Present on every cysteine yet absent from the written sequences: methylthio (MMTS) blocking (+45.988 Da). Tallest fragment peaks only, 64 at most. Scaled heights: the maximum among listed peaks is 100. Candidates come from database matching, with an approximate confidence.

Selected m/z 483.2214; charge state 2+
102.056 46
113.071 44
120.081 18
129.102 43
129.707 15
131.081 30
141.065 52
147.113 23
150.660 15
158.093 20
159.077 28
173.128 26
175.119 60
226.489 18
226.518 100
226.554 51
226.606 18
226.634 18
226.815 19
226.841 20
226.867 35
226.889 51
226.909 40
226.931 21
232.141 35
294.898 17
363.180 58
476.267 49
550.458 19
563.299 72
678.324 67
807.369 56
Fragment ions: 563.299 (y5) | 678.324 (y6) | 175.119 (y1) | 363.180 (y3) | 807.369 (y7) | 141.065 (b2-H2O) | 476.267 (y4) | 102.056 (immonium E) | 232.141 (y2) | 131.081 (a2) | 159.077 (b2) | 158.093 (y1-NH3)
Putative peptide: GTEDSLMGR
Reliability: 0.99
PTMs: none | Formula: C37H64N12O16S | Calculated mass: 964.4284 Da | Mass error: -0.2 ppm | Protein: Rab11 family-interacting protein 1 (RAB11FIP1, Q6WKZ4) | Protein positions: 666-674 | Neutral mass: 964.428 Da | Order taken from the database: G1-T2

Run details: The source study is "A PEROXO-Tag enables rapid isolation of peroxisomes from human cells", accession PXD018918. This sample is of Homo sapiens origin. Experimental condition: strain: HEK293T; material: peroxisome immunoprecipitate; extract: anti-HA immunoprecipitation (PEROXO-IP); pool: Control-PEROXO and HA-PEROXO cells combined, high pH fractionated. Protease: trypsin. Data were collected on Q Exactive HF-X.